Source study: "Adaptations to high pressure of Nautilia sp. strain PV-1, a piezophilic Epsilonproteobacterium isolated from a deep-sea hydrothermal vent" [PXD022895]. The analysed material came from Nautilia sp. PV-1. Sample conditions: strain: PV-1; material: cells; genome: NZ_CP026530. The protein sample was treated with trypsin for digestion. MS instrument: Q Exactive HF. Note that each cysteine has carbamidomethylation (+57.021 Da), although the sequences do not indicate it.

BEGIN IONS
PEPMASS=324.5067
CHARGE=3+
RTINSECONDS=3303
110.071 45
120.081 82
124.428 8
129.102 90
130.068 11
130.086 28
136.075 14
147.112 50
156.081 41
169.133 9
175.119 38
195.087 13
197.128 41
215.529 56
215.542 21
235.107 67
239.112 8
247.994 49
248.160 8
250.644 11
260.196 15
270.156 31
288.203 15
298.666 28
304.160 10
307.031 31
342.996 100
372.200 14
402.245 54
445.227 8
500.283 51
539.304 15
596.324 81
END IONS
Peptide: IDFGHNIR (99%)
Formula: C43H66N14O12; Calculated monoisotopic mass: 970.4985 Da; Precursor error: -0.2 ppm; Protein: DNA 3'-5' helicase (NAMH_0496, B9L8F6); Protein positions: 648-655; Residues whose order the peaks leave open: I1-D2
Labelled peaks: 110.07 imm. H, 120.08 imm. F, 175.12 y1, 270.16 y4 2+, 288.20 y2, 298.67 y5 2+, 372.20 y6 2+, 402.25 y3, 539.30 y4, 596.32 y5